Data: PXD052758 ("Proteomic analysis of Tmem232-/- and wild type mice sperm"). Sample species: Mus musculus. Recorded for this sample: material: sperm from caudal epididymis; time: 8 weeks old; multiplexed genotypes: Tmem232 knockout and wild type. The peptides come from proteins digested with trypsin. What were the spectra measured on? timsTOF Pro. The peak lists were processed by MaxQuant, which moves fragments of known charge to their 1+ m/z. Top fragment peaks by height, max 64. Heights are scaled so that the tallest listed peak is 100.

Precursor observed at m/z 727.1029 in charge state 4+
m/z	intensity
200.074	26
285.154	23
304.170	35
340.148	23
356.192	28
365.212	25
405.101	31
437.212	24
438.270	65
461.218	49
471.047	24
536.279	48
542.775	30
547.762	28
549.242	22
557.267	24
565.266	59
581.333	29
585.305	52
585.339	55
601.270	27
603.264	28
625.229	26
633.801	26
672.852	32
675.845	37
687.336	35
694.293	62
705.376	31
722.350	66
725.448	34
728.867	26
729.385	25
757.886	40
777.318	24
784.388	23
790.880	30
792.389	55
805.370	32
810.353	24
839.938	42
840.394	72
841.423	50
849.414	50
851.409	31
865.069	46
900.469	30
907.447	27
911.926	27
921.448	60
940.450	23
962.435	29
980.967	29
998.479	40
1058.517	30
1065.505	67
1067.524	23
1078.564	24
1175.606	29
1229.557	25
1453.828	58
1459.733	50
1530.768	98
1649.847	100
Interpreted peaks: 437.212 y3 +DFR, 565.266 y4 +Q, 792.389 y6 +LN, 849.414 y7 +G, 1065.505 b9, 1459.733 b13, 1530.768 b14 +A, 911.926 y16-H2O^2, 980.967 y17-NH3^2, 687.336 b6-NH3, 285.154 internal GLN, 356.192 internal LNQ
Putative IDs:
* FISEQVSHHPPISAFYSEGLNQDFR (prob. 90%)
Mods: none
Calculated monoisotopic mass: 2904.3831 Da
Precursor mass error: -0.2 ppm
Backbone bonds with an ion: 7 of 24
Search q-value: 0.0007
Protein's organism: Mus musculus
Residues whose order the peaks leave open: F1-H9, P10-S13, F15-E18, L20-N21, D23-R25